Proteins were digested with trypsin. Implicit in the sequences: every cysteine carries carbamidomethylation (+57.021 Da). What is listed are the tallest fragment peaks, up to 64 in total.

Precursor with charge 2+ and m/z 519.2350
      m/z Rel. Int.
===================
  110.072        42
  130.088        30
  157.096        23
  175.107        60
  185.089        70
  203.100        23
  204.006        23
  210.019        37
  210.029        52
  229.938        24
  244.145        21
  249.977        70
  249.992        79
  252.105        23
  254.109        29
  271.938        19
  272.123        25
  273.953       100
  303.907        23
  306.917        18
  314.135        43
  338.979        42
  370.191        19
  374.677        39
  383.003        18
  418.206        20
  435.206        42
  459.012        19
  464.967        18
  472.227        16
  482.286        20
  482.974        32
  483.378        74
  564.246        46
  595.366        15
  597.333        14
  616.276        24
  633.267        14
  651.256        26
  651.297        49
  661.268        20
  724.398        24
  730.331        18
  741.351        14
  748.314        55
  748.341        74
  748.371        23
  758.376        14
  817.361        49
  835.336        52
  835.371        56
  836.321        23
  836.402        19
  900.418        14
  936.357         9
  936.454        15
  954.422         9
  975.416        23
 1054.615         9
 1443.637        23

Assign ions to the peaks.
  435.21 y3
  564.25 y4
  651.26 y5
  748.34 y6
  374.68 y6^2
  835.37 y7
  936.45 y8
  203.10 b2
  633.27 y5-H2O
  730.33 y6-H2O
  817.36 y7-H2O
  185.09 b2-H2O
  272.12 b3-H2O
  175.11 a2
  314.14 int. PSE

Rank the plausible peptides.
TTSPSEMER, 0.99

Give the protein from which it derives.
Calcium-binding protein p26olf (s100a11.L, Q6I803), residues 6 to 14.

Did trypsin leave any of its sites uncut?
There are none.

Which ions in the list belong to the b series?
b2.